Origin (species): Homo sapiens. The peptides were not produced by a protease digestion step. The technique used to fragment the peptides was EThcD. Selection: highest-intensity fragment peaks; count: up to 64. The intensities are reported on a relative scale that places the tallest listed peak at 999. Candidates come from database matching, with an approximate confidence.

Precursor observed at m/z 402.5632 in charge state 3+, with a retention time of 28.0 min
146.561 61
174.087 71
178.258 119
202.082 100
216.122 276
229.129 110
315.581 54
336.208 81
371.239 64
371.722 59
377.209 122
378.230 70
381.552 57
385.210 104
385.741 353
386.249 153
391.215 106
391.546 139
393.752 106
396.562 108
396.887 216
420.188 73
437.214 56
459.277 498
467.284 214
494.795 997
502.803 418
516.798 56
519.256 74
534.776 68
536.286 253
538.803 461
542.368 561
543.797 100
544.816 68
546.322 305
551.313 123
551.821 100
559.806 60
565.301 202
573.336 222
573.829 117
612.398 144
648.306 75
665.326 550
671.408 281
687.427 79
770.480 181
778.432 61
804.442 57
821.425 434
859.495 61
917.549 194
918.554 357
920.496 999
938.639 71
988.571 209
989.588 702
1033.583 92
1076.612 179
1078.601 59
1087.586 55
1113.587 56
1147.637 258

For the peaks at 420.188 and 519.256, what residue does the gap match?
Spacing 99.068 -> valine (V), residue mass 99.068.

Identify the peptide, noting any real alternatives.
NSAFVERVRK, probability 99%

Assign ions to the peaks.
920.496 c8
494.795 z8++
989.588 z8+H
542.368 z4
665.326 c6
459.277 z7++
538.803 c9++
821.425 c7
502.803 y8++
918.554 z7+H
385.741 z6++
546.322 y9++
671.408 z5
536.286 c5
396.887 p-NH3+++
467.284 y7++
988.571 z8
917.549 z7
770.480 z6
396.562 p-H2O+++
393.752 y6++
202.082 b2
336.208 z5++
687.427 y5
648.306 b6
519.256 b5
420.188 b4
174.087 a2
437.214 c4

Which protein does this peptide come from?
Heat shock protein HSP 90-beta (HSP90AB1, P08238), residues 496 to 505 (shared; other genes: 1).